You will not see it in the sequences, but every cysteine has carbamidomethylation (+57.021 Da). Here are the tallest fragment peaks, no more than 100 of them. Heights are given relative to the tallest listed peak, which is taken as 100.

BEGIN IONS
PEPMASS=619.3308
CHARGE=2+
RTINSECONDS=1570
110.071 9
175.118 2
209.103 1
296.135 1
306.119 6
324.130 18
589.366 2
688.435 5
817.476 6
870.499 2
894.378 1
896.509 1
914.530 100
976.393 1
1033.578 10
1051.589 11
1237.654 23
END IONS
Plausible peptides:
  DAHPEVTLTVR: 99%
Molecular formula: C53H88N16O18; Calculated monoisotopic mass: 1236.6463 Da; Intensity explained: 97%; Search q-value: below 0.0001; Protein: Organic hydroperoxide resistance protein-like (SAV0828, Q99VH8); Taxon: Staphylococcus aureus
Identified fragments: {"imm(H)": 110.071, "y1+": 175.118, "internal-AH": 209.103, "a3+": 296.135, "b3-H2O+": 306.119, "b3+": 324.130, "y5+": 589.366, "y6+": 688.435, "y7+": 817.476, "y8+": 914.530, "y9-H2O+": 1033.578, "y9+": 1051.589, "precursor+": 1237.654}

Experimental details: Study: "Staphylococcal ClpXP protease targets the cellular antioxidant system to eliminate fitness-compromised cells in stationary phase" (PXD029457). This sample is of Staphylococcus aureus origin. The study asks how Staphylococcus aureus maintains population fitness in stationary phase after growth with excess glucose, proposing that acetate-induced protein damage triggers ClpXP-dependent cell death by degrading antioxidant capacity. Proteomes of a clpP mutant and wild type were compared in stationary phase, with three biological replicates per group. The peptides come from proteins digested with trypsin. The peptides were measured on Orbitrap Fusion Lumos.